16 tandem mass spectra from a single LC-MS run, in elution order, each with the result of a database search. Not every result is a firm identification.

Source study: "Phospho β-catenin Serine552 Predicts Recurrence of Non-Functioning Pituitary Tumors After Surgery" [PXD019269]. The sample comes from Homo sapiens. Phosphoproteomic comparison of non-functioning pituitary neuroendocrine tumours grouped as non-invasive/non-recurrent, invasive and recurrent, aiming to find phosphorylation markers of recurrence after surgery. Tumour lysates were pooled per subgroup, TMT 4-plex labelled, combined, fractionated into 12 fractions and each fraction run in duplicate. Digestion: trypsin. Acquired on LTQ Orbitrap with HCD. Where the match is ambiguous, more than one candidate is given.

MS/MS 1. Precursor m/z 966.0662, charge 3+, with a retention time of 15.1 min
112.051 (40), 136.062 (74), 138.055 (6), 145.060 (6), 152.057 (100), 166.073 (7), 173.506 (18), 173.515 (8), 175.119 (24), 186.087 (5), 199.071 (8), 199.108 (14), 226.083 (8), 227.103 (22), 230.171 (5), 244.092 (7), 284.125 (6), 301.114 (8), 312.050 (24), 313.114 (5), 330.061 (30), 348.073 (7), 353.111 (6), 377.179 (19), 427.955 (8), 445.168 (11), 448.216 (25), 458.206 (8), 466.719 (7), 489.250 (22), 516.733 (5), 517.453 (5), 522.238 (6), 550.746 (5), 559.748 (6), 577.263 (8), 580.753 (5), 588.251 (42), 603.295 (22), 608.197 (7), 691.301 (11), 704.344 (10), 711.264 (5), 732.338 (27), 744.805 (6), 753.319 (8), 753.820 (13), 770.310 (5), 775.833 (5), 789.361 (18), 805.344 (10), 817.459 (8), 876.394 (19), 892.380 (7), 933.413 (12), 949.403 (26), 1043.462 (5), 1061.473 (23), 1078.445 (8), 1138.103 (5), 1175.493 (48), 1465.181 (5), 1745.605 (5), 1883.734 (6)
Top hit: (tmt)-GSDNEGSGQGSGNESEPEGSNNEASDR (99%)
Modified residues: a TMT 6/10/11-plex tag on the N-terminus | Elemental formula: C106[13C]4H171N36[15N]O55 | Precursor mass error: -2.0 ppm | Backbone bonds with an ion: 17 of 26 | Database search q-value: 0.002
Assigned peaks: 175.12 [y1]; 230.17 [whole tag]; 284.13 [int(PEG)]; 301.11 [int(NEG)]; 377.18 [y3]; 445.17 [int(SNNE)]; 448.22 [y4]; 489.25 [b3]; 577.26 [y5]; 588.25 [y11++]; 603.30 [b4]; 691.30 [y6]; 704.34 [a5]; 732.34 [b5]; 789.36 [b6]; 805.34 [y7]; 876.39 [b7]; 892.38 [y8]; 933.41 [b8]; 949.40 [y9]; 1043.46 [b9-H2O]; 1061.47 [b9]; 1078.45 [y10]; 1175.49 [y11]

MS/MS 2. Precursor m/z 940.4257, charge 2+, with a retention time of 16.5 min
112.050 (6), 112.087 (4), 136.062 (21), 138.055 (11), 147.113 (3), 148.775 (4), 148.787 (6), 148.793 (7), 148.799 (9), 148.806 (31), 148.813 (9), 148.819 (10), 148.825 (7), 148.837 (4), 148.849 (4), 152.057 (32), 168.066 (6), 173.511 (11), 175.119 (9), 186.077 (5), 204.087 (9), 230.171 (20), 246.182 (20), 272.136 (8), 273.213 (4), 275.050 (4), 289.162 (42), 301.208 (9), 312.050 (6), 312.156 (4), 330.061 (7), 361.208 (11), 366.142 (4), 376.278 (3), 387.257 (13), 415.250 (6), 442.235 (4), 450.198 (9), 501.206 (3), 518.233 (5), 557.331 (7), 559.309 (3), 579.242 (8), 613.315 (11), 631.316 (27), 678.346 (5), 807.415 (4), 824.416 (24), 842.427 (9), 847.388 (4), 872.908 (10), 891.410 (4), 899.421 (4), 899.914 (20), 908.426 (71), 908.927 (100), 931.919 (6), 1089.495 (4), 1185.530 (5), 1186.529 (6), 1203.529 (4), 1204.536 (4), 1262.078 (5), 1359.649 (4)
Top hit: (tmt)-ANM(ox)DNGNATDINDNR (99%)
Modified residues: a TMT 6/10/11-plex tag on the N-terminus and oxidation on M3 | Elemental formula: C69[13C]4H119N24[15N]O31S | Precursor mass error: +2.1 ppm | Backbone bonds with an ion: 9 of 14 | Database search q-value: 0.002
Assigned peaks: 112.09 [imm R-NH3]; 175.12 [y1]; 230.17 [whole tag]; 272.14 [y2-NH3]; 273.21 [a1]; 289.16 [y2]; 301.21 [b1]; 387.26 [a2]; 415.25 [b2]; 501.21 [y4-NH3]; 518.23 [y4]; 613.32 [b4-CH4SO]; 631.32 [y5]; 847.39 [y7]; 908.43 [precursor-CH4SO++]; 908.93 [precursor-CH4SO++ 13C]; 931.92 [precursor-NH3++]; 1089.50 [y10]; 1185.53 [y11-H2O]; 1186.53 [y11-H2O 13C]; 1203.53 [y11]; 1204.54 [y11 13C]

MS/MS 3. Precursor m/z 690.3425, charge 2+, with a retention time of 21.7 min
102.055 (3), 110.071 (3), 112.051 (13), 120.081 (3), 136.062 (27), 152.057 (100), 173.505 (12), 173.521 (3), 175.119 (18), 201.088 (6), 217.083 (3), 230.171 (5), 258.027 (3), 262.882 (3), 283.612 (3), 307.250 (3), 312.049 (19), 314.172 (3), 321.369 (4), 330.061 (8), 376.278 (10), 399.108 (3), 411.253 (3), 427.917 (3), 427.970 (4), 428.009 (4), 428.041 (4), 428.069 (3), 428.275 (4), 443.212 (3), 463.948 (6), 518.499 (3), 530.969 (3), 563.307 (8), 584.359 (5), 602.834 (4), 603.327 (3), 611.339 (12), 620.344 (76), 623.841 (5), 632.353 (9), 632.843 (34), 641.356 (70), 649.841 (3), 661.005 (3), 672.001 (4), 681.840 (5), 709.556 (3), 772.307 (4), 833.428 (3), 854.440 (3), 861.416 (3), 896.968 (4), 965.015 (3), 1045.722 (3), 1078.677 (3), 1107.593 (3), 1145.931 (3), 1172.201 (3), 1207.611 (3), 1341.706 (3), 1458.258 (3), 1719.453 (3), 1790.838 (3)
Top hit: (ac)-ASLEVSRS(ph)PRR (90%) or (ac)-ASLEVS(ph)RSPRR (5%)
The site of the modification is ambiguous.
Modified residues: acetylation on the N-terminus and phosphorylation on S8 | Elemental formula: C53H95N20O21P | Precursor mass error: -1.0 ppm | Backbone bonds with an ion: 5 of 10
Assigned peaks for the first candidate: 102.06 [imm E]; 175.12 [y1]; 201.09 [b2]; 314.17 [b3]; 411.25 [y3-NH3]; 428.28 [y3]; 443.21 [b4]; 641.36 [precursor-H3PO4++]; 681.84 [precursor-NH3++]; 854.44 [b8-H3PO4]; 1107.59 [b10-H3PO4]

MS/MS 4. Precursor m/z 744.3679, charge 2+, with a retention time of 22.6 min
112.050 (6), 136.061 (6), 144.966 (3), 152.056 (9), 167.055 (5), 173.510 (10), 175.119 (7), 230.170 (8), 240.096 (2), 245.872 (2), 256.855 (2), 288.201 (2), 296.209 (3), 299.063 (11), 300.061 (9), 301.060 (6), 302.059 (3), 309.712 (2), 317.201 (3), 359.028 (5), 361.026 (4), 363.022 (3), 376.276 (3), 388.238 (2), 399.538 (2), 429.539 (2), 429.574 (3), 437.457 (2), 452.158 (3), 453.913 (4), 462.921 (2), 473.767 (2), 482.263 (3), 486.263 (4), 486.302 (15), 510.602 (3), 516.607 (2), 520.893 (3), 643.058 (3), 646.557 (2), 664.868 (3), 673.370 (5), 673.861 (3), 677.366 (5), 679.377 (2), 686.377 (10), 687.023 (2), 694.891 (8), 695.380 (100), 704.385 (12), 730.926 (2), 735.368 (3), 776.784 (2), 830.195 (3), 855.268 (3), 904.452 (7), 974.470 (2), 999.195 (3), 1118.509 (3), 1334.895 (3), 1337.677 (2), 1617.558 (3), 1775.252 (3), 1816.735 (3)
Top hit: (tmt)-SATSTSAS(ph)PTLR (85%) or (tmt)-SATSTS(ph)ASPTLR (10%)
The site of the modification is ambiguous.
Modified residues: a TMT 6/10/11-plex tag on the N-terminus and phosphorylation on S8 | Elemental formula: C55[13C]4H104N16[15N]O25P | Precursor mass error: -1.3 ppm | Backbone bonds with an ion: 6 of 11
Assigned peaks for the first candidate: 175.12 [y1]; 230.17 [whole tag]; 288.20 [y2]; 317.20 [b1]; 388.24 [b2]; 486.30 [y4]; 677.37 [b5]; 695.38 [precursor-H3PO4++]; 735.37 [precursor-H2O++]; 904.45 [b8-H3PO4]

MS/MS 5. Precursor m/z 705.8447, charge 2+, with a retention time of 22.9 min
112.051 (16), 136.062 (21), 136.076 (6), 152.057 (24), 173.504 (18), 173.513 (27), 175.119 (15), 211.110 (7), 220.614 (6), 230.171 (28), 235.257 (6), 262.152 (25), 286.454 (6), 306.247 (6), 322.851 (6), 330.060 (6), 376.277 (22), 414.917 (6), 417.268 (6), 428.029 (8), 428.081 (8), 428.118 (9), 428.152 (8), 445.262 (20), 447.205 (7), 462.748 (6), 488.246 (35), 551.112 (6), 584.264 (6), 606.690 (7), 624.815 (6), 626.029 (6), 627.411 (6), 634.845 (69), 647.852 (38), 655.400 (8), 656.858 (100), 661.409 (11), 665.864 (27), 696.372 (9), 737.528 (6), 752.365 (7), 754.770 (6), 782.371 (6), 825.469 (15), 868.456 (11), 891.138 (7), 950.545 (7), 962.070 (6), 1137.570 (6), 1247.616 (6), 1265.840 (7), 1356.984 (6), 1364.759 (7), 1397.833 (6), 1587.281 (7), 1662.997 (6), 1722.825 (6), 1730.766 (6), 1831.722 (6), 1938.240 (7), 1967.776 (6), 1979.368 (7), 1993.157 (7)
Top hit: (tmt)-SQPLTS(ph)PESR (90%) or (tmt)-SQPLT(ph)SPESR (5%)
The site of the modification is ambiguous.
Modified residues: a TMT 6/10/11-plex tag on the N-terminus and phosphorylation on S6 | Elemental formula: C53[13C]4H97N15[15N]O23P | Precursor mass error: -0.4 ppm | Backbone bonds with an ion: 5 of 9
Assigned peaks for the first candidate: 175.12 [y1]; 230.17 [whole tag]; 262.15 [y2]; 417.27 [a2]; 445.26 [b2]; 488.25 [y4]; 655.40 [b4]; 656.86 [precursor-H3PO4++]; 825.47 [b6-H3PO4]; 868.46 [y8-H3PO4]

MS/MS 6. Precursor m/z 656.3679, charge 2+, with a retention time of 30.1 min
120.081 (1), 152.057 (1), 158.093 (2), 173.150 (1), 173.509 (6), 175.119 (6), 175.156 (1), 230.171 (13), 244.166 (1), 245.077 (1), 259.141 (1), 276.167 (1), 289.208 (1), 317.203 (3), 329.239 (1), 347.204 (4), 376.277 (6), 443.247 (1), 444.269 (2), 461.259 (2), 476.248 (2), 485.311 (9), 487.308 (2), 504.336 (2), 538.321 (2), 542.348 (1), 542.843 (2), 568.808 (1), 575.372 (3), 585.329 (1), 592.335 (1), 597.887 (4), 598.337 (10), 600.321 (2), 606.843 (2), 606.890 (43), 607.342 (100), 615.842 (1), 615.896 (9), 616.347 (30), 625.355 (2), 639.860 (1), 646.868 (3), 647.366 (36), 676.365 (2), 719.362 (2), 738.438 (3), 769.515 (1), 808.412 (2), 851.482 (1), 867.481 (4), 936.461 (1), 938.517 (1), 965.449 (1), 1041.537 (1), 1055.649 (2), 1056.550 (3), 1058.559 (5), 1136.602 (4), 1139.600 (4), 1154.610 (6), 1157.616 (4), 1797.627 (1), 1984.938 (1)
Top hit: (tmt)-SGSMMGRK(tmt) (90%)
Modified residues: a TMT 6/10/11-plex tag on the N-terminus and a TMT 6/10/11-plex tag on K8 | Elemental formula: C48[13C]8H100N14[15N]2O15S2 | Precursor mass error: +0.6 ppm | Backbone bonds with an ion: 4 of 7 | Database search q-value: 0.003
Assigned peaks: 230.17 [whole tag]; 289.21 [a1]; 317.20 [b1]; 376.28 [y1]; 443.25 [b3-H2O]; 461.26 [b3]; 647.37 [precursor-H2O++]; 851.48 [y5]; 936.46 [b7]; 938.52 [y6]

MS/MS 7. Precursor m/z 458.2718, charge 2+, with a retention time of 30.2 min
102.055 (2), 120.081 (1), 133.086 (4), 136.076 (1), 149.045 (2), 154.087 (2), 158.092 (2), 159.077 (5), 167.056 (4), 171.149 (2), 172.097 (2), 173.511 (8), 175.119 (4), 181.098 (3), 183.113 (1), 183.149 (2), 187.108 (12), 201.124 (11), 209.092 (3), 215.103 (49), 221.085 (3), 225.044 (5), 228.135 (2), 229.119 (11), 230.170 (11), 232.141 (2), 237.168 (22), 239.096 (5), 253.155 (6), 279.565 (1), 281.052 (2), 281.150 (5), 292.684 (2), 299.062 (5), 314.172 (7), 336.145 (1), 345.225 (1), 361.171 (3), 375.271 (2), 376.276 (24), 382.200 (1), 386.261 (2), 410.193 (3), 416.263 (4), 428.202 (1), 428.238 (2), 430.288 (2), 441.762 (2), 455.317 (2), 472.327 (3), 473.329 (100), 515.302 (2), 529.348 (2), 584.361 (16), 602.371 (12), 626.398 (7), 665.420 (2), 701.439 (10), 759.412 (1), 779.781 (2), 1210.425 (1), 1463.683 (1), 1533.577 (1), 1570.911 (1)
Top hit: unassigned

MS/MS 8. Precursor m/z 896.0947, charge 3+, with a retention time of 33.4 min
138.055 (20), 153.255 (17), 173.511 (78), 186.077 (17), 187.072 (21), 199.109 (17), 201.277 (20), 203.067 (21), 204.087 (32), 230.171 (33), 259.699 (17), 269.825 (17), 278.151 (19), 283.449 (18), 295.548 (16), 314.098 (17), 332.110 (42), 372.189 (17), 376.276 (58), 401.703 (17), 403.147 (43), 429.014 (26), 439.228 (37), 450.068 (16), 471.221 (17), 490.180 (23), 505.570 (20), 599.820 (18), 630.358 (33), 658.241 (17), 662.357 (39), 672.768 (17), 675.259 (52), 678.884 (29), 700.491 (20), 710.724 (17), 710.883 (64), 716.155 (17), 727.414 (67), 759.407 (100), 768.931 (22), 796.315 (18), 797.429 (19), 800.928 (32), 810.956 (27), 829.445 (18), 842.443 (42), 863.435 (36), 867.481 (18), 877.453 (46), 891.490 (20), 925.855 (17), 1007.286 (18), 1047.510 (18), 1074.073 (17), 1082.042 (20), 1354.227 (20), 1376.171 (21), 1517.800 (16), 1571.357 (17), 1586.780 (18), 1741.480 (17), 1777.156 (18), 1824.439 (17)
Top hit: (ac)-SSDASQGVITT(ph)PPPPSM(ox)PHK(tmt)ER (90%)
Modified residues: acetylation on the N-terminus, phosphorylation on T11, oxidation on M17 and a TMT 6/10/11-plex tag on K20 | Elemental formula: C108[13C]4H182N30[15N]O41PS | Precursor mass error: -1.8 ppm | Backbone bonds with an ion: 7 of 21
Assigned peaks: 230.17 [whole tag]; 314.10 [b3-H2O]; 332.11 [b3]; 372.19 [int(SQGV)]; 403.15 [b4]; 490.18 [b5]; 630.36 [y9-CH4SO++]; 662.36 [y9++]; 675.26 [b7]; 678.88 [y10-CH4SO++]; 710.88 [y10++]; 727.41 [y11-CH4SO++]; 759.41 [y11++]; 800.93 [y12-H3PO4++]; 863.44 [precursor-H3PO4+++]; 1517.80 [y11]

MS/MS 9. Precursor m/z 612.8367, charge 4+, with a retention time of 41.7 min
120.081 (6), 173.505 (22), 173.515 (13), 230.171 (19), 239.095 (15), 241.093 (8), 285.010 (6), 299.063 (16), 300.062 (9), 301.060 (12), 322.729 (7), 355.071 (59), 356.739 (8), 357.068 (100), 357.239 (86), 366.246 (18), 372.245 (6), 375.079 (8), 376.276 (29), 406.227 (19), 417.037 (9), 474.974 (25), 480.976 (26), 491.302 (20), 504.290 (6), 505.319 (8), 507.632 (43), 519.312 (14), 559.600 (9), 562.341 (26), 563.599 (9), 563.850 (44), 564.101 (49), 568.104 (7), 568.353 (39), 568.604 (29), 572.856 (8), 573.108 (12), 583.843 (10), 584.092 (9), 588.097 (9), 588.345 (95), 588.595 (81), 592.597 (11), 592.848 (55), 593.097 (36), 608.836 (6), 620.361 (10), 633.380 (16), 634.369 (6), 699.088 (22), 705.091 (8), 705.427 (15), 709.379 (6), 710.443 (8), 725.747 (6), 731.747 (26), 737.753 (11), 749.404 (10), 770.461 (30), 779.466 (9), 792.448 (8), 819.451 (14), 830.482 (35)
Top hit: (tmt)-GK(tmt)S(ph)PVSK(tmt)S(ph)PVEEK(tmt) (80%) or (tmt)-GK(tmt)S(ph)PVS(ph)K(tmt)SPVEEK(tmt) (15%)
The site of the modification is ambiguous.
Assigned peaks for the first candidate: 230.17 [whole tag]; 322.73 [b2++]; 357.24 [b3-H3PO4++]; 376.28 [y1]; 406.23 [b3++]; 504.29 [b5++]; 505.32 [y2]; 588.35 [precursor-H3PO4++++]; 588.60 [precursor-H3PO4++++ 13C]; 770.46 [y10-H3PO4++]; 819.45 [y10++]; 830.48 [y5]

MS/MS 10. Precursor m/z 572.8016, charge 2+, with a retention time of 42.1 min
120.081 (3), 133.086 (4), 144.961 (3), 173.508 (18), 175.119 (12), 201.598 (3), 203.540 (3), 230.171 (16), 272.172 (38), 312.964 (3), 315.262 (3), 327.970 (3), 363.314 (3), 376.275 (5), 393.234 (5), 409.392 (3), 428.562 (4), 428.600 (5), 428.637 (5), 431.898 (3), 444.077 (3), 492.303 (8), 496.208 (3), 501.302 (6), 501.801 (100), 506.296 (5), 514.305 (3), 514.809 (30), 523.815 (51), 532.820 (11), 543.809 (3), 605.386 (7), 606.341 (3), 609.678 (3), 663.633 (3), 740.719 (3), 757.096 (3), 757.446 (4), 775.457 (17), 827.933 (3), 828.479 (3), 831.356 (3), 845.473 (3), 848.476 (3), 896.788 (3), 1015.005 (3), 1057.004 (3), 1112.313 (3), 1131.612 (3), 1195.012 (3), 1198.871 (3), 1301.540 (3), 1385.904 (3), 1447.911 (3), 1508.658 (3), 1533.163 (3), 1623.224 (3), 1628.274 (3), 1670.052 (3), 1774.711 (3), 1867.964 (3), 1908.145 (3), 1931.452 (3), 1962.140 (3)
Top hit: (tmt)-YVLTS(ph)PR (95%)
Modified residues: a TMT 6/10/11-plex tag on the N-terminus and phosphorylation on S5 | Elemental formula: C46[13C]4H83N11[15N]O16P | Precursor mass error: -0.5 ppm | Backbone bonds with an ion: 5 of 6
Assigned peaks: 175.12 [y1]; 230.17 [whole tag]; 272.17 [y2]; 393.23 [b1]; 492.30 [b2]; 523.82 [precursor-H3PO4++]; 605.39 [b3]; 775.46 [b5-H3PO4]

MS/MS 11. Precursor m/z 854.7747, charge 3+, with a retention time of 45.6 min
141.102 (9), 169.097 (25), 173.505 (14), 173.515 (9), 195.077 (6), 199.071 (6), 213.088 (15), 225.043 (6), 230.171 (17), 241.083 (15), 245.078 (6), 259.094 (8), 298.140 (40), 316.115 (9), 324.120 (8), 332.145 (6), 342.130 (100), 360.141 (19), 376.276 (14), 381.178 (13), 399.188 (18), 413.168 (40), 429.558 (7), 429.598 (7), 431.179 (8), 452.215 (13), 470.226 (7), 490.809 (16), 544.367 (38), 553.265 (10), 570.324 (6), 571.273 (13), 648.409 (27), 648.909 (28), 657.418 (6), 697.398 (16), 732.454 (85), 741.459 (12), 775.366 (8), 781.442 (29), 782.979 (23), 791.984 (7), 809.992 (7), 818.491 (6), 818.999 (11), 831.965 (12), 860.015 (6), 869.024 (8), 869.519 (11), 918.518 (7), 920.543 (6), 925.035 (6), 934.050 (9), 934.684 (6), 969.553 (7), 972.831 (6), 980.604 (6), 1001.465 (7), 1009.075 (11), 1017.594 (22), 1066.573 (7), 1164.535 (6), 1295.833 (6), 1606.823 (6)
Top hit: (ac)-SETAPAETATPAPVEK(tmt)S(ph)PAK(tmt) (99%)
Modified residues: acetylation on the N-terminus, a TMT 6/10/11-plex tag on K16, phosphorylation on S17 and a TMT 6/10/11-plex tag on K20 | Elemental formula: C103[13C]8H183N24[15N]2O40P | Precursor mass error: -0.3 ppm | Backbone bonds with an ion: 8 of 19 | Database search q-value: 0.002
Assigned peaks: 141.10 [int(AP-CO)]; 169.10 [int(AP)]; 230.17 [whole tag]; 241.08 [b2-H2O]; 259.09 [b2]; 298.14 [int(PAE)]; 332.15 [a3]; 342.13 [b3-H2O]; 360.14 [b3]; 376.28 [y1]; 399.19 [int(ETAP)]; 413.17 [b4-H2O]; 431.18 [b4]; 470.23 [int(PAETA)]; 544.37 [y3]; 571.27 [int(PAETAT)]; 648.41 [y8-H3PO4++]; 648.91 [y8-H3PO4++ 13C]; 697.40 [y8++]; 732.45 [y10-H3PO4++]; 781.44 [y10++]; 782.98 [y11-H3PO4++]; 818.49 [y12-H3PO4++]; 819.00 [y12-H3PO4++ 13C]; 831.97 [y11++]; 869.02 [y13-H3PO4++]; 869.52 [y13-H3PO4++ 13C]; 1001.47 [b17-NH3++]; 1017.59 [y16-H3PO4++]; 1066.57 [y16++]

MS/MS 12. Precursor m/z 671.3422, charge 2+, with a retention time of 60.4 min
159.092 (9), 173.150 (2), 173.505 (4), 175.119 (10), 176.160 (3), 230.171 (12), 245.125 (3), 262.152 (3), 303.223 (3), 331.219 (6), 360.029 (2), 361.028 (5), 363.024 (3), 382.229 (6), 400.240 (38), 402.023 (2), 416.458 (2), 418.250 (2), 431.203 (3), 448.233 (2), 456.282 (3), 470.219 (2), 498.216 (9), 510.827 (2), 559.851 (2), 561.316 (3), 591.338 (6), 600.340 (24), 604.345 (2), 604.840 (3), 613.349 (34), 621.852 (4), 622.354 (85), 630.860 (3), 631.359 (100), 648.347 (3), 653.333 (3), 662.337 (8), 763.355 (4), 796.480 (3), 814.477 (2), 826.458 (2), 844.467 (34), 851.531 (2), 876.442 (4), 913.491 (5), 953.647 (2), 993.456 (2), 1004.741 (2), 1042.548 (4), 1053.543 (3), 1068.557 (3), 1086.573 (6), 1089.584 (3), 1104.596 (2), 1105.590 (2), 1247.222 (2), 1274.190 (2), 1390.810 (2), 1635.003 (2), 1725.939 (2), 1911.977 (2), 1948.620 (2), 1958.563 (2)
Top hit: (tmt)-TS(ph)PVSLWSR (99%)
Modified residues: a TMT 6/10/11-plex tag on the N-terminus and phosphorylation on S2 | Elemental formula: C54[13C]4H94N14[15N]O19P | Precursor mass error: +0.4 ppm | Backbone bonds with an ion: 7 of 8 | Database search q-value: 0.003
Assigned peaks: 159.09 [imm W]; 175.12 [y1]; 230.17 [whole tag]; 245.13 [y2-NH3]; 262.15 [y2]; 303.22 [a1]; 331.22 [b1]; 400.24 [b2-H3PO4]; 431.20 [y3-NH3]; 448.23 [y3]; 470.22 [a2]; 498.22 [b2]; 561.32 [y4]; 622.35 [precursor-H3PO4++]; 648.35 [y5]; 662.34 [precursor-H2O++]; 763.36 [b5-H2O]; 796.48 [b6-H3PO4]; 826.46 [y7-H2O]; 844.47 [y7]; 876.44 [b6-H2O]; 913.49 [y8-H3PO4]; 993.46 [y8-H2O]

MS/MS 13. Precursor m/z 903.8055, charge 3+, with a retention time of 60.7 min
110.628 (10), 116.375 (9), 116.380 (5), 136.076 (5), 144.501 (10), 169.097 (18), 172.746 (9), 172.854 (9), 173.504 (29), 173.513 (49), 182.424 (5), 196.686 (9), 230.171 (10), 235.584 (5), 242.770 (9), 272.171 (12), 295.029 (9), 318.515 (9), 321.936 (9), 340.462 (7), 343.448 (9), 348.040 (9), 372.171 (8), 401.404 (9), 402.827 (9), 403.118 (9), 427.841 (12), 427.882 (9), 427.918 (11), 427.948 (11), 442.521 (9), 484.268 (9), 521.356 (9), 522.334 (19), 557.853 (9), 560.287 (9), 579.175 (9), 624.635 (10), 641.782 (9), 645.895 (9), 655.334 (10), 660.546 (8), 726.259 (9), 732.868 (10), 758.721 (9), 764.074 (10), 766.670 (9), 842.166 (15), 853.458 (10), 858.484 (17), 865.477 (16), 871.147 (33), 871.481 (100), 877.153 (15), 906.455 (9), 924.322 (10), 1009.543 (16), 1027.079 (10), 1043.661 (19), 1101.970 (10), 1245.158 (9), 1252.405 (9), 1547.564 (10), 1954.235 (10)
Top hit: (tmt)-ENSPAVS(ph)PTTNSTAPFGLK(tmt)PR (80%) or (tmt)-ENS(ph)PAVSPTTNSTAPFGLK(tmt)PR (5%)
The site of the modification is ambiguous.
Assigned peaks for the first candidate: 230.17 [whole tag]; 272.17 [y2]; 522.33 [y7++]; 557.85 [y8++]; 560.29 [b3]; 858.48 [y14++]; 871.15 [precursor-H3PO4+++]; 871.48 [precursor-H3PO4+++ 13C]; 1043.66 [y7]

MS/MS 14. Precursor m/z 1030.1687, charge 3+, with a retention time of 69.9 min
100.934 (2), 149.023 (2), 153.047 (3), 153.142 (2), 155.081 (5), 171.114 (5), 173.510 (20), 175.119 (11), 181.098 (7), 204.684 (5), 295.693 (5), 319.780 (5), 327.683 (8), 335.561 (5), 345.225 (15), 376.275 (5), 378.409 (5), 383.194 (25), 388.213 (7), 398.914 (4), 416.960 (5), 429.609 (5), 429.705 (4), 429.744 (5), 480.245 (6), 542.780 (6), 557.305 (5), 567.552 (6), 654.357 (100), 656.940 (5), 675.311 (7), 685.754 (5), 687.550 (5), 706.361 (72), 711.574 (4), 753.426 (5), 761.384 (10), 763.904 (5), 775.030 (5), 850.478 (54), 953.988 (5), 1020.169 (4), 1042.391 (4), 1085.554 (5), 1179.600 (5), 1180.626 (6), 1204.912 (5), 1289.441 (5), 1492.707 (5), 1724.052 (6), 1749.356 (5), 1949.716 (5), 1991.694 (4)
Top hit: (tmt)-TYET(ph)PPPSPGLDPTFSNQPVPPDAVR (60%) or (tmt)-TYETPPPS(ph)PGLDPTFSNQPVPPDAVR (25%)
The site of the modification is ambiguous.
Assigned peaks for the first candidate: 155.08 [int(PG)]; 171.11 [int(GL)]; 175.12 [y1]; 327.68 [y6++]; 345.23 [y3]; 383.19 [int(PGLD)]; 480.25 [int(PGLDP)]; 557.31 [y5]; 654.36 [y6]; 675.31 [int(PTFSNQ)]; 706.36 [b4-H3PO4]; 753.43 [y7]; 850.48 [y8]; 953.99 [y18++]; 1085.55 [y21-H2O++]

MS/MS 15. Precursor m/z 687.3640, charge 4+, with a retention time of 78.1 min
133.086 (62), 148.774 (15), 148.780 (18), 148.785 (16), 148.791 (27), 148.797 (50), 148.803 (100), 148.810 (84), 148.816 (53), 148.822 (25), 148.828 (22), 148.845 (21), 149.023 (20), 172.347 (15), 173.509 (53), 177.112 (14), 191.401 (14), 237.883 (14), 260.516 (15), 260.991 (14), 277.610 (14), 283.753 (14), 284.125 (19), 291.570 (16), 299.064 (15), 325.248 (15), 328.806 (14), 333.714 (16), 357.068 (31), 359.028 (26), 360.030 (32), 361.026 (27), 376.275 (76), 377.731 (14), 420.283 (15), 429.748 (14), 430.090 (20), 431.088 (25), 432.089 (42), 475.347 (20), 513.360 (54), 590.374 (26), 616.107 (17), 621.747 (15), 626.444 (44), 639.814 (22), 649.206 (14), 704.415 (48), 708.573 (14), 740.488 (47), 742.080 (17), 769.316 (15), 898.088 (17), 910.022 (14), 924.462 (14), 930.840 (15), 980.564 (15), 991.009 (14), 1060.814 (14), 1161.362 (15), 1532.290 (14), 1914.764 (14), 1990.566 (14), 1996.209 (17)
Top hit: (tmt)-VIAINVDDPDAANYNDINDVK(tmt) (90%)
Modified residues: a TMT 6/10/11-plex tag on the N-terminus and a TMT 6/10/11-plex tag on K21 | Elemental formula: C114[13C]8H194N28[15N]2O41 | Precursor mass error: +1.5 ppm | Backbone bonds with an ion: 7 of 20 | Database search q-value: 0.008
Assigned peaks: 376.28 [y1]; 475.35 [y2]; 513.36 [b3]; 590.37 [y3]; 626.44 [b4]; 704.42 [y4]; 740.49 [b5]

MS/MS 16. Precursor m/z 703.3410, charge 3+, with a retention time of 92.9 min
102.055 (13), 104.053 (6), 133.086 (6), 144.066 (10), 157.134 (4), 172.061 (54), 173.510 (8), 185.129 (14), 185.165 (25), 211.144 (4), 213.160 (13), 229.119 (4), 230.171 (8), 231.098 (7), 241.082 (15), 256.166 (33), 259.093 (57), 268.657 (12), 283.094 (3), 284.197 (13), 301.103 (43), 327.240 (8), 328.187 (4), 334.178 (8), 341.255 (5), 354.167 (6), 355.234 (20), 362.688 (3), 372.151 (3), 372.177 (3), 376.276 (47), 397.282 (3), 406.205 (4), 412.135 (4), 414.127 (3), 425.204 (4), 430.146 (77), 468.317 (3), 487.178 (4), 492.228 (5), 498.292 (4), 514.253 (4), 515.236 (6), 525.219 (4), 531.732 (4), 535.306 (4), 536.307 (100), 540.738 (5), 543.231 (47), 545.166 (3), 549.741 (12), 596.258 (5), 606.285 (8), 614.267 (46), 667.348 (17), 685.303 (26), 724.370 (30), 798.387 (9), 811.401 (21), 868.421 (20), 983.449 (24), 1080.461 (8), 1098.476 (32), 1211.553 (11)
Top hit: (tmt)-IS(ph)MQDVDLSLGS(ph)PK(tmt) (55%) or (tmt)-IS(ph)MQDVDLS(ph)LGSPK(tmt) (30%)
The site of the modification is ambiguous.
Assigned peaks for the first candidate: 104.05 [imm M]; 230.17 [whole tag]; 376.28 [y1]; 983.45 [b6]; 1080.46 [b7-H2O]; 1098.48 [b7]; 1211.55 [b8]